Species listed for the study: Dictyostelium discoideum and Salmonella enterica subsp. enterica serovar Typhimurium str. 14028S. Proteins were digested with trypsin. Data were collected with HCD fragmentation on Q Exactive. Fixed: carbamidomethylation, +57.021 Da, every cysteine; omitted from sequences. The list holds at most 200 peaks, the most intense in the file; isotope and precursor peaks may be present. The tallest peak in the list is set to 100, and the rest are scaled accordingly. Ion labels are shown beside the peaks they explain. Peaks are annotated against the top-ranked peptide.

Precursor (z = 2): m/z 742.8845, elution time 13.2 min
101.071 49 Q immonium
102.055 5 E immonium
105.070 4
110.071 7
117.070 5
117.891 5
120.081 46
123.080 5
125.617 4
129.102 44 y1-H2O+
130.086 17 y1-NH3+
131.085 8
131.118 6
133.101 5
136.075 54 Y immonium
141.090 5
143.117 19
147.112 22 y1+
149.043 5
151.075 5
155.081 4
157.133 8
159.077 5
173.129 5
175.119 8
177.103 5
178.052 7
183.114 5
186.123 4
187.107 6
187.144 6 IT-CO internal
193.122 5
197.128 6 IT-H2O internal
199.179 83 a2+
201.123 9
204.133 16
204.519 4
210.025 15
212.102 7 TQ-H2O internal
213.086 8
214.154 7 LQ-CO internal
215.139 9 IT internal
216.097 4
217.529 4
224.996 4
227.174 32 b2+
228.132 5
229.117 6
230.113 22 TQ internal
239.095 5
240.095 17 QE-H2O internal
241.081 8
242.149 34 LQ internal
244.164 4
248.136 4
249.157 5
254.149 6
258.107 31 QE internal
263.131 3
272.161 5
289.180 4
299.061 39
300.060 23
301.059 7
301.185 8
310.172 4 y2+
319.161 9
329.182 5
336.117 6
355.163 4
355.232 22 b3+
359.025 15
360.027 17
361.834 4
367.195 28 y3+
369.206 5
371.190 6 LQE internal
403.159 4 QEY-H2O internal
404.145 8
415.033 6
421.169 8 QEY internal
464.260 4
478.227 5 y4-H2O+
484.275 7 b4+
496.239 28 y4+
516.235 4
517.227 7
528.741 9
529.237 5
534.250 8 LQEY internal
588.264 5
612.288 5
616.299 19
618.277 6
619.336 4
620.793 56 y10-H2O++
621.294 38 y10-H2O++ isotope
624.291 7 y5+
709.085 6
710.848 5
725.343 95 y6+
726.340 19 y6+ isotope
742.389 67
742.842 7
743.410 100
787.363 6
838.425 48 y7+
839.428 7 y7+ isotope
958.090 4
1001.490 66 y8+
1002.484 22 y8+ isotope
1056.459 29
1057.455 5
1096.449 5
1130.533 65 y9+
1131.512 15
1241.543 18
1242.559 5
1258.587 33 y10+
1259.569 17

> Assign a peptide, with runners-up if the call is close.
ILQEYITQEGYK
Estimated confidence: 0.95

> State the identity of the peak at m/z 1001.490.
m/z 1001.490 is due to y8+, that is, the last 8 residues (YITQEGYK), charge 1+.